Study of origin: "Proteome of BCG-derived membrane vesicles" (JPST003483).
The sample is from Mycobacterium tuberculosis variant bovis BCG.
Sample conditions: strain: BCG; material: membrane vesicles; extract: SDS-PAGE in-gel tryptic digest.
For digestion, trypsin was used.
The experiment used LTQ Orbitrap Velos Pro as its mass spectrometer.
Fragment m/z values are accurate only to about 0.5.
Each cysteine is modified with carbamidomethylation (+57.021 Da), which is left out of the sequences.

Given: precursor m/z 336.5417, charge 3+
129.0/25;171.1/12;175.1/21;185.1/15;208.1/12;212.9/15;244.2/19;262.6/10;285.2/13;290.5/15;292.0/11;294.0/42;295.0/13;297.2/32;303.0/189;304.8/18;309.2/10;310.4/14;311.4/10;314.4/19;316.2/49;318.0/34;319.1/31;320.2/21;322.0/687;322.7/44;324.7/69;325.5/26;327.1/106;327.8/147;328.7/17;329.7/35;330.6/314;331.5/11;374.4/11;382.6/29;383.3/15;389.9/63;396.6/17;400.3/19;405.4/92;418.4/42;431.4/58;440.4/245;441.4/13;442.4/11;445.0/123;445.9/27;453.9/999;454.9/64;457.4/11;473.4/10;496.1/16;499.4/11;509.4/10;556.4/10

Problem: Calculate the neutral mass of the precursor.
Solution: 1006.603 Da, i.e. (m/z − 1.00728) × 3.

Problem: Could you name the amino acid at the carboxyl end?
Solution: Lysine (K)

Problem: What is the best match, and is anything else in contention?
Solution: TPRPGVRPK (confidence 0.99)

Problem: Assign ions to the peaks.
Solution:
* 303.0 = y8^3
* 327.1 = y6^2 or a3
* 330.6 = parent-18^3
* 405.4 = y7^2
* 431.4 = b8^2
* 453.9 = y8^2

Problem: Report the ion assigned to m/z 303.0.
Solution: The peak at m/z 303.0 comes from y8^3, that is, the last 8 residues (PRPGVRPK), charge 3+.

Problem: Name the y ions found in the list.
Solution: y7 and y8.

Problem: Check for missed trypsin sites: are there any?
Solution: None were missed.